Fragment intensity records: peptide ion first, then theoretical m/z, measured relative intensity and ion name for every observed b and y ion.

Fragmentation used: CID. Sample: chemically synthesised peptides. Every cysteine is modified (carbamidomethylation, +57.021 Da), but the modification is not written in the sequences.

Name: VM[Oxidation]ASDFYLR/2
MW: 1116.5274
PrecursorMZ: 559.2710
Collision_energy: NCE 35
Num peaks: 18
175.119 19 y1+
247.111 165 b2+
288.203 30 y2+
318.148 76 b3+
357.184 6 y5++
405.180 35 b4+
436.219 8 y7++
451.266 60 y3+
509.737 194 y8++
520.207 66 b5+
598.335 123 y4+
667.276 18 b6+
713.362 105 y5+
800.394 263 y6+
830.339 13 b7+
871.431 999 y7+
943.423 25 b8+
1018.466 31 y8+

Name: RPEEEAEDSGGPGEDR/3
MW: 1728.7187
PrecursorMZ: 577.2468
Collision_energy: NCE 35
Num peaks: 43
175.119 67 y1+
210.098 1 y3++
254.161 40 b2+
256.627 3 b4++
287.135 634 y5++
290.146 254 y2+
315.646 281 y6++
321.148 9 b5++
344.156 151 y7++
356.667 99 b6++
383.204 21 b3+
387.672 180 y8++
419.188 61 y3+
421.188 185 b7++
445.186 217 y9++
476.210 187 y4+
478.701 339 b8++
509.707 89 y10++
512.246 32 b4+
522.217 999 b9++
545.226 35 y11++
550.728 628 b10++
573.263 160 y5+
609.747 14 y12++
627.765 37 b12++
630.284 550 y6+
641.289 97 b5+
656.276 72 b13++
674.268 4 y13++
687.306 565 y7+
712.326 348 b6+
720.797 260 b14++
738.790 6 y14++
774.338 175 y8+
778.311 51 b15++
841.369 240 b7+
889.365 120 y9+
956.396 114 b8+
1018.407 14 y10+
1043.428 76 b9+
1089.444 1 y11+
1100.449 97 b10+
1157.471 154 b11+

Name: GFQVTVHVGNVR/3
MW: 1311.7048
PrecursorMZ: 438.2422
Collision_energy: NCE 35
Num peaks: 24
175.119 2 y1+
205.097 111 b2+
223.130 1 y4++
272.664 2 y5++
274.187 1 y2+
333.156 86 b3+
341.193 59 y6++
385.203 8 b7++
388.230 5 y3+
390.727 69 y7++
432.224 39 b4+
441.251 5 y8++
445.252 24 y4+
463.248 3 b9++
490.785 408 y9++
533.272 16 b5+
544.320 34 y5+
554.815 999 y10++
628.349 1 y11++
632.340 4 b6+
681.379 9 y6+
769.399 1 b7+
780.448 1 y7+
881.495 2 y8+

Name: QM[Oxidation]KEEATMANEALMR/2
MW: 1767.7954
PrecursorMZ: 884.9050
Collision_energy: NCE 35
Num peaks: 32
276.101 8 b2+
404.196 55 b3+
417.687 1 b7++
419.243 2 y3+
468.225 13 y8++
483.207 6 b8++
490.281 396 y4+
533.239 75 b4+
575.747 8 b10++
619.323 975 y5+
640.268 7 b11++
662.281 8 b5+
683.310 375 y12++
732.329 7 b13++
733.319 6 b6+
733.366 6 y6+
747.358 999 y13++
804.403 11 y7+
935.444 1 y8+
965.407 6 b8+
1036.444 2 b9+
1036.491 2 y9+
1107.529 2 y10+
1150.487 8 b10+
1236.571 1 y11+
1279.529 316 b11+
1350.566 18 b12+
1365.614 56 y12+
1463.651 4 b13+
1493.709 2 y13+
1594.691 19 b14+
1640.744 1 y14+

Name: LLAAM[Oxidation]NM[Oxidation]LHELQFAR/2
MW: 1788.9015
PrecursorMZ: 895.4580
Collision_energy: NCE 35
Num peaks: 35
298.213 14 b3+
369.250 35 b4+
393.224 279 y3+
507.280 11 y8++
514.257 11 b9++
516.285 57 b5+
521.283 340 y4+
630.328 47 b6+
634.367 676 y5+
635.320 214 b11++
637.819 53 y10++
699.349 38 b12++
711.337 212 y11++
746.855 644 y12++
763.410 639 y6+
772.884 36 b13++
777.363 85 b7+
782.374 999 y13++
808.402 36 b14++
838.916 72 y14++
890.447 6 b8+
900.469 310 y7+
1013.553 238 y8+
1027.506 197 b9+
1156.549 237 b10+
1160.588 151 y9+
1269.633 204 b11+
1274.631 216 y10+
1397.692 193 b12+
1421.666 84 y11+
1492.703 35 y12+
1544.760 84 b13+
1563.741 40 y13+
1615.797 145 b14+
1676.825 2 y14+